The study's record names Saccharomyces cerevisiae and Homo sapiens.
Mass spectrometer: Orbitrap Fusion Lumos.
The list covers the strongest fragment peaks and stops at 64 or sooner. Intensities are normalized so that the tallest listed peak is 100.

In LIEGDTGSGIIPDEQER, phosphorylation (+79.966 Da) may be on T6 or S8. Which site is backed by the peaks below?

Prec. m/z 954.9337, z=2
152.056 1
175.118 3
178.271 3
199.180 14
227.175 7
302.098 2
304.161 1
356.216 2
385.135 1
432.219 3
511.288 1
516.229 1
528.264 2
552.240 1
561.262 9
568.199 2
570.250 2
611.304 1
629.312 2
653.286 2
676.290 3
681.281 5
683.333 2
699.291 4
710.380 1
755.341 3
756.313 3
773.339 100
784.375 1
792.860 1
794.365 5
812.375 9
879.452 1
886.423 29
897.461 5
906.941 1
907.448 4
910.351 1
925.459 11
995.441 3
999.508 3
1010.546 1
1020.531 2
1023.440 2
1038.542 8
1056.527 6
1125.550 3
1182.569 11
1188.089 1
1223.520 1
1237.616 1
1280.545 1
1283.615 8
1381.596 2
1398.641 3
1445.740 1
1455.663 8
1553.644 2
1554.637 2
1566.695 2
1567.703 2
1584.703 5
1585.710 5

The evidence from b6 at 629.312, y10 at 1223.520 and y11 at 1280.545 fits S8 and not T6. Site assignment: S8 (LIEGDTGS(+79.97)GIIPDEQER).

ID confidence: confident
Ions assigned:
- 175.118: y1
- 304.161: y2
- 432.219: y3
- 561.262: y4
- 676.290: y5
- 773.339: y6
- 886.423: y7
- 999.508: y8
- 1056.527: y9
- 1223.520: y10
- 1280.545: y11
- 1381.596: y12
- 1553.644: y14
- 227.175: b2
- 356.216: b3
- 528.264: b5
- 629.312: b6
- 910.351: b9
- 1023.440: b10
- 756.313: y6-NH3
- 1125.550: y10-H3PO4
- 1182.569: y11-H3PO4
- 1283.615: y12-H3PO4
- 1398.641: y13-H3PO4
- 1455.663: y14-H3PO4
- 1584.703: y15-H3PO4
- 792.860: y15-H3PO4^2+
- 611.304: b6-H2O
- 812.375: b9-H3PO4
- 925.459: b10-H3PO4
- 1038.542: b11-H3PO4
- 199.180: a2
- 995.441: a10
- 302.098: internal EGD
- 1554.637: y14 M+1
- 1585.710: y15-H3PO4 M+1